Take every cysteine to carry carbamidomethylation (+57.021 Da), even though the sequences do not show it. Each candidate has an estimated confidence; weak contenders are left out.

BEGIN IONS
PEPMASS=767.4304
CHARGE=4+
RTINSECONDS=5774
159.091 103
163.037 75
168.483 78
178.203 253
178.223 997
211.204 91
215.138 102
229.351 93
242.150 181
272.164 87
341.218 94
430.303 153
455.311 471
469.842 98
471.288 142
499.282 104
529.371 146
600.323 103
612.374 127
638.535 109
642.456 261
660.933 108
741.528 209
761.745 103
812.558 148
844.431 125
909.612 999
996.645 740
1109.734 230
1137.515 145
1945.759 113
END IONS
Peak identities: 215.14 = internal-TI; 242.15 = internal-IQ; 272.16 = b3; 341.22 = internal-IQV; 430.30 = y4; 455.31 = y9^2; 499.28 = b5; 529.37 = y5; 612.37 = b6; 642.46 = y6; 741.53 = y7; 812.56 = y8; 909.61 = y9; 996.65 = y10; 1109.73 = y11
Peptide call: GTIQVITQGTSLK[GG]NAGNCLSPAVIVGLLK
Confidence: 90%
Other candidates: none found
Modifications: a diglycine remnant of ubiquitin on K13
Molecular formula: C133H232N38O42S
Explained intensity: 60%
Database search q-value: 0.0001
Protein match: D-3-phosphoglycerate dehydrogenase (PHGDH, O43175)
Observed mass: 3065.692 Da
Stretches of unproven order: G1-I3, Q4-V5, T7-C18, G26-K29

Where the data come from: Source species: Homo sapiens. Sample conditions: strain: HEK293T; material: cells; genotype: mysterin RING finger and RZ finger mutant (H4014N/H4509A) overexpression; extract: K-ε-GG ubiquitin remnant peptide enrichment. Proteolysis: trypsin. Precursors were fragmented using HCD; instrument: Orbitrap Fusion Lumos.